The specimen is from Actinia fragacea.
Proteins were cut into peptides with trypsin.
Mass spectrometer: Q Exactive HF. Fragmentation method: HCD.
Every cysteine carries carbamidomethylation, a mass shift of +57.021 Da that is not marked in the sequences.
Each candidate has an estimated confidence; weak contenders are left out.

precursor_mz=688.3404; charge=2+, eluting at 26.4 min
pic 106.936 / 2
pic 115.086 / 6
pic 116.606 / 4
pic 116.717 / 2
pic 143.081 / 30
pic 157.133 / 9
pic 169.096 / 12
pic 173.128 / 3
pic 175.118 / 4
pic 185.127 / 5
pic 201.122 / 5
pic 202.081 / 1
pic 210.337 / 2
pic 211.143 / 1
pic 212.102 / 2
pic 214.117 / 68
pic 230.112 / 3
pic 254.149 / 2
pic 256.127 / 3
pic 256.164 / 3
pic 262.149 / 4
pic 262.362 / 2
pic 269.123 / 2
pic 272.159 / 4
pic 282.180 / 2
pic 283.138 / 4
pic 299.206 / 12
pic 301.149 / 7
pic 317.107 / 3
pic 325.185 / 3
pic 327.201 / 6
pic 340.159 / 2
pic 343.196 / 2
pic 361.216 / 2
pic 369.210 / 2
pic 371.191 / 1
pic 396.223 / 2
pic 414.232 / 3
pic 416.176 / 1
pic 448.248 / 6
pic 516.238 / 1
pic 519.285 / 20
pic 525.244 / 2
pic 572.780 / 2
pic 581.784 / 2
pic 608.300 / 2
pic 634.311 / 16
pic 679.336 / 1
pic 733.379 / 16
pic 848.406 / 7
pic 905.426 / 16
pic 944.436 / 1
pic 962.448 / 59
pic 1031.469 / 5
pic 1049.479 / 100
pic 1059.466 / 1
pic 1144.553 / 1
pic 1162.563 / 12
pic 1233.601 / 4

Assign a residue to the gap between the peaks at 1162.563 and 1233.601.
Spacing 71.038 -> alanine (A), residue mass 71.037.

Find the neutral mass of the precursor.
It is 1374.666 Da, since (m/z − 1.00728) × 2 gives that value.

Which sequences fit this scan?
AAALSGGDVDASVSR
Posterior probability: 0.99

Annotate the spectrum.
115.086 a2, 143.081 b2, 157.133 AL-CO internal, 173.128 LS-CO internal, 175.118 y1, 185.127 AL internal, 201.122 LS internal, 202.081 SGG internal, 214.117 b3, 254.149 ALS-H2O internal, 256.164 AAL internal, 262.149 y2, 272.159 ALS internal, 299.206 a4, 317.107 SGGD internal, 327.201 b4, 343.196 AALS internal, 361.216 y3, 396.223 b5-H2O, 414.232 b5, 448.248 y4, 516.238 y11-H2O++, 519.285 y5, 525.244 y11++, 572.780 y12-H2O++, 581.784 y12++, 608.300 y13-H2O++, 634.311 y6, 679.336 prec-H2O++, 733.379 y7, 848.406 y8, 905.426 y9, 944.436 y10-H2O, 962.448 y10, 1031.469 y11-H2O, 1049.479 y11, 1144.553 y12-H2O, 1162.563 y12, 1233.601 y13

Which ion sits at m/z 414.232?
Peak m/z 414.232 -> b5: the first 5 residues (AAALS), charge 1+.

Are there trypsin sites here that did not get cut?
No missed sites.

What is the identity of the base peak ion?
Ion: y11. m/z: 1049.479. Corresponds to the last 11 residues (SGGDVDASVSR), charge 1+.